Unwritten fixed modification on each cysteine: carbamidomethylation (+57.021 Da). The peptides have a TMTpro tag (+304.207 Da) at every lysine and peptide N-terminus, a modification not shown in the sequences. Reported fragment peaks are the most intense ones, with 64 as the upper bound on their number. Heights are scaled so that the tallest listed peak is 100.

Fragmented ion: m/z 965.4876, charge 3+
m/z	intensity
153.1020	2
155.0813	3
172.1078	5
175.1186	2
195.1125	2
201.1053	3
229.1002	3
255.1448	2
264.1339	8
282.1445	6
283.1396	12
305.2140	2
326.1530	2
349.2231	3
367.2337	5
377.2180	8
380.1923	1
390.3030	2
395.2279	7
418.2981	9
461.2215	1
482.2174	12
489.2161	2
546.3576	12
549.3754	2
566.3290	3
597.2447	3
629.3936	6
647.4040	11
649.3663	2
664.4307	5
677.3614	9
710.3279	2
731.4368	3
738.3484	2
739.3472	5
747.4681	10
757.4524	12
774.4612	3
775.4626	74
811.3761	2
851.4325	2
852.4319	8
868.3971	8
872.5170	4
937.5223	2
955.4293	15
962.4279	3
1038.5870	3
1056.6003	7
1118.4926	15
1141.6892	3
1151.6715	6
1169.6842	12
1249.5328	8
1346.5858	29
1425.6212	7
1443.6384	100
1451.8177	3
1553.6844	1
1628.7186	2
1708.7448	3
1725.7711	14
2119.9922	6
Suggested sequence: LQTQPPSLPGQPPMYSGTIDCFR (secure, 99%)
Modifications: only the fixed ones
Elemental formula: C122[13C]7H201N31[15N]2O38S2
Calculated mass: 2893.4427 Da
Mass error: -0.6 ppm
Bonds covered: 19 of 22
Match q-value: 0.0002
Protein's organism: Rattus norvegicus
Neutral mass: 2893.441 Da
Peak identities: int(PG) = 155.08, y1 = 175.12, int(PP) = 195.11, int(PM-CO) = 201.11, int(PM) = 229.10, int(PPS-H2O) = 264.13, int(PPS) = 282.14, int(PGQ) = 283.14, tag ion = 305.21, int(PPM) = 326.15, int(PGQP) = 380.19, a1 = 390.30, int(PPSL) = 395.23, b1 = 418.30, y3 = 482.22, int(PPMY) = 489.22, b2 = 546.36, y4 = 597.24, b3-H2O = 629.39, b3 = 647.40, y5 = 710.33, a4 = 747.47, b4-H2O = 757.45, b4 = 775.46, y6 = 811.38, y7 = 868.40, b5 = 872.52, y8 = 955.43, b7-H2O = 1038.59, b7 = 1056.60, y9 = 1118.49, a8 = 1141.69, b8-H2O = 1151.67, b8 = 1169.68, y10 = 1249.53, y11 = 1346.59, y12-H2O = 1425.62, y12 = 1443.64, b11 = 1451.82, y13-H2O = 1553.68, y14 = 1628.72, y15-NH3 = 1708.74, y15 = 1725.77, y19 = 2119.99

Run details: The specimen is from Rattus norvegicus. Conditions of this sample: material: hippocampus; time: aged (70 weeks old at start); tmt mix: ethanol gavage and water gavage rats; fraction: 6. The peptides come from proteins digested with trypsin. Instrument: Q Exactive HF.